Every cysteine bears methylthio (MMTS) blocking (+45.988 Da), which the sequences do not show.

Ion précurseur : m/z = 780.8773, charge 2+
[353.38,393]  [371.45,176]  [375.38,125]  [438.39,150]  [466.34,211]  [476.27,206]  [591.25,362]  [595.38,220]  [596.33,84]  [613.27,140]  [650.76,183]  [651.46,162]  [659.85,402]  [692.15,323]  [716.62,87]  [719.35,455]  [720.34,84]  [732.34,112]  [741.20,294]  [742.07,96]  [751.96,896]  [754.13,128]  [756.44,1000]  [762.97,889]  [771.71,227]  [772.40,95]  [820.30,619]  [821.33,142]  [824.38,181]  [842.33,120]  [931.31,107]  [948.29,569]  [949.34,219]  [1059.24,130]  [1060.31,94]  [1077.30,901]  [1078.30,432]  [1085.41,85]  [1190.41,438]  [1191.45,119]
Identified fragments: 476.27: y4, 591.25: y5 +D, 719.35: y6 +Q, 820.30: y7 +T, 948.29: y8 +Q, 1077.30: y9 +E, 1190.41: y10 +I, 659.85: y11 2+ +Q, 716.62: y12 2+ +L, 613.27: b5, 741.20: b6 +Q, 842.33: b7 +T, 1085.41: b9 +QD, 931.31: y8-NH3, 466.34: b4-H2O, 595.38: b5-H2O, 824.38: b7-H2O, 771.71: p-H2O 2+, 720.34: y6 isotope, 742.07: b6 isotope, 821.33: y7 isotope, 949.34: y8 isotope, 1078.30: y9 isotope, 1191.45: y10 isotope
Hits:
  ELQIEQTQDTAER (prob. 0.99)
Chemical formula: C63H105N19O27 | Monoisotopic mass: 1559.7427 Da | Intensity explained: 58% | From protein: Pentatricopeptide repeat-containing protein 2, mitochondrial (BEMITA_LOCUS13126, A0A9P0F763) | Residues: 43-55 | Taxon: Bemisia tabaci

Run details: The sample comes from Bemisia tabaci. Sample details: material: whole adult insects; medium: cotton seedlings. Peptides were generated by digestion with trypsin. Spectra from LTQ Orbitrap Velos. MS2 resolution: low (0.5 m/z tolerance).